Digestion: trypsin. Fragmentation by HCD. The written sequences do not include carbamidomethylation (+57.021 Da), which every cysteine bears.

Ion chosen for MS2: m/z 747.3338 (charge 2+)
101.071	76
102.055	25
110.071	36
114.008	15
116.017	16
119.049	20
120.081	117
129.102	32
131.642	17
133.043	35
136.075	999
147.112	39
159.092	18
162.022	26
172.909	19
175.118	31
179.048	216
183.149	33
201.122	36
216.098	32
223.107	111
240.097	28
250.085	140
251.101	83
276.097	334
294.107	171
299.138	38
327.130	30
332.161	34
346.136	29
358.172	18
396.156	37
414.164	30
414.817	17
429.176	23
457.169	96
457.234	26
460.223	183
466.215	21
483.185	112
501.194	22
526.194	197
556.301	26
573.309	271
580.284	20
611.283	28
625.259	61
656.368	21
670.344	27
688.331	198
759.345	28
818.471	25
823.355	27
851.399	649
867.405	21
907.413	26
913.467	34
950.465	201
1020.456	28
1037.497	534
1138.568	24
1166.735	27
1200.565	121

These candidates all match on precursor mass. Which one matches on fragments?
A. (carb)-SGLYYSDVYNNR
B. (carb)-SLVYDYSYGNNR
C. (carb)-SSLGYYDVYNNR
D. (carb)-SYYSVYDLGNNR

(D)
b and y ions matched: 2 for A, 2 for B, 1 for C and 10 for D.

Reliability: 99%
Interpreted peaks: 136.075 (imm(Y)), 175.118 (y1+), 223.107 (internal YS-CO), 251.101 (internal YS), 276.097 (b2-H2O+), 294.107 (b2+), 299.138 (internal YY-CO), 327.130 (internal YY), 396.156 (internal YYS-H2O), 414.164 (internal YYS), 429.176 (a3+), 457.169 (b3+), 460.223 (y4+), 526.194 (b4-H2O+), 573.309 (y5+), 625.259 (b5-H2O+), 688.331 (y6+), 851.399 (y7+), 950.465 (y8+), 1037.497 (y9+), 1200.565 (y10+)